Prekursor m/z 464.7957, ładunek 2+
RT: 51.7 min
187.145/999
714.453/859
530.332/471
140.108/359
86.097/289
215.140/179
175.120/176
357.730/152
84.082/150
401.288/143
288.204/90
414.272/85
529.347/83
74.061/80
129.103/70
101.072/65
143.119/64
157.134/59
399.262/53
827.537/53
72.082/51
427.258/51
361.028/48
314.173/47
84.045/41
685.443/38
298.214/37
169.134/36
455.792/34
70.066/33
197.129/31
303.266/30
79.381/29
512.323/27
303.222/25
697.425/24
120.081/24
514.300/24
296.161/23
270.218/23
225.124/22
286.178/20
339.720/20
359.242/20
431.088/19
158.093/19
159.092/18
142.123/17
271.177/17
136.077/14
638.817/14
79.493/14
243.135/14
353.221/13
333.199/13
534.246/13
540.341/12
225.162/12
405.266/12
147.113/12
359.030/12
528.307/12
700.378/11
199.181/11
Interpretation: TLK[+56.0262]EILR
P(correct): 0.90
Mods: propionylation on K3
Chemical formula: C42H77N11O12
Calculated monoisotopic mass: 927.5753 Da
Share of listed intensity explained: 74%
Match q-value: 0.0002
Order not shown by the fragments: none
Peak identities:
- y1, 175.12
- y2, 288.20
- y3, 401.29
- y4, 530.33
- y5, 714.45
- y5++, 357.73
- y6, 827.54
- y6++, 414.27
- b2, 215.14
- b3, 399.26
- b4, 528.31
- y1-NH3, 158.09
- y2-NH3, 271.18
- y4-H2O, 512.32
- y5-NH3, 697.43
- y6-H2O++, 405.27
- b2-H2O, 197.13
- a1, 74.06
- a2, 187.15
- precursor-H2O++, 455.79
- internal EI-H2O, 225.12
- internal EI, 243.14
- internal LK[+56.0262]-CO, 270.22
- internal K[+56.0262]E-CO, 286.18
- internal K[+56.0262]E-H2O, 296.16
- internal LK[+56.0262], 298.21
- internal K[+56.0262]E, 314.17
- internal LK[+56.0262]E, 427.26
- internal LK[+56.0262]EI, 540.34
- imm(E-H2O), 84.05
- imm(L/I), 86.10

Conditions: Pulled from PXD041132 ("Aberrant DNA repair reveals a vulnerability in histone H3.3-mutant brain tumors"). The sample was obtained from Homo sapiens. Sample details: strain: U2OS; material: cells (histone gel bands from total extract). Protease used: trypsin. Measured on Q Exactive HF (HCD).